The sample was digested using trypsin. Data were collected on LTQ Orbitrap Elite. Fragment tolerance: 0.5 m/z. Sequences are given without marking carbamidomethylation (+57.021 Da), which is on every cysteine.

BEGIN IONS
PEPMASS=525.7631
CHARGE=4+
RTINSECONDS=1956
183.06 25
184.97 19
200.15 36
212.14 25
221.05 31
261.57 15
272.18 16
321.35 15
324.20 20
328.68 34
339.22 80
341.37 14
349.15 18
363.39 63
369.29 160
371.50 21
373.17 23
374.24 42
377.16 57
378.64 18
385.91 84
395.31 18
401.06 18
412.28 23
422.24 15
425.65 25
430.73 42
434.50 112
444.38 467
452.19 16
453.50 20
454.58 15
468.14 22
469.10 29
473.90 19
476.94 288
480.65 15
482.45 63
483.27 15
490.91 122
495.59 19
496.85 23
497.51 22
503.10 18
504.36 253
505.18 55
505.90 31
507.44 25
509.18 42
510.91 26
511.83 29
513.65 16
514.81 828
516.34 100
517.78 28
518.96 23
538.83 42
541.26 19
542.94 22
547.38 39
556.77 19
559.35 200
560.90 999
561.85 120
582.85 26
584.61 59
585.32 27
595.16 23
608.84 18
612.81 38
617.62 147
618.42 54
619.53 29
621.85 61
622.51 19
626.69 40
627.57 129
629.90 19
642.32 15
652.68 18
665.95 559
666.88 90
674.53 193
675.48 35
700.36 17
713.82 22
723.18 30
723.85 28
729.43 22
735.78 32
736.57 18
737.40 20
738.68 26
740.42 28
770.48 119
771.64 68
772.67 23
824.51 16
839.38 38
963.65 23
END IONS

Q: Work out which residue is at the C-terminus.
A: Arginine, written R.

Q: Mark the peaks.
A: 504.36 y8^2+ | 560.90 y9^2+ | 617.62 y10^2+ | 665.95 y11^2+ | 444.38 y11^3+ | 514.81 y13^3+ | 627.57 y16^3+ | 221.05 b2 | 559.35 b5 | 770.48 b7 | 385.91 b7^2+ | 434.50 b8^2+ | 490.91 b9^2+

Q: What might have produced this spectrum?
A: GYKPIPNPILFDSDAHCR (confidence 0.99)

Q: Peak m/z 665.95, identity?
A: The ion y11^2+ gives the peak at m/z 665.95; it corresponds to the last 11 residues (PILFDSDAHCR), charge 2+.

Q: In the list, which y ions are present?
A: y8, y9, y10, y11, y13 and y16.